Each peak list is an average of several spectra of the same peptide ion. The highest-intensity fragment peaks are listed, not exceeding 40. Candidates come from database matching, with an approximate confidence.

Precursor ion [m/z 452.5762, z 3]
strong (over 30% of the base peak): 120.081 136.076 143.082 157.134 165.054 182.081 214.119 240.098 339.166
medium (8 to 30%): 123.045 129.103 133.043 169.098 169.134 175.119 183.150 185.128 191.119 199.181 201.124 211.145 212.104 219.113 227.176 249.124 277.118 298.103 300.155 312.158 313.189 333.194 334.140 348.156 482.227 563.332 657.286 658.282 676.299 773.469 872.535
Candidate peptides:
  AIQLHPLVC[+57.0215]AAY: secure, 99%
PTMs: carbamidomethylation on C9; Chemical formula: C62H98N16O16S; Explained intensity: 29%; Backbone bonds with an ion: 6 of 11; From protein: DNA-directed RNA polymerase subunit beta' (rpoC, P0A8T7)
Ion assignments:
  182.081 y1
  185.128 b2
  313.189 b3
  563.332 b5
  773.469 b7
  872.535 b8
  157.134 a2
  133.043 imm(C(cam))
  136.076 imm(Y)

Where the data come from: The sample comes from Escherichia coli. For these spectra the fragmentation method was HCD.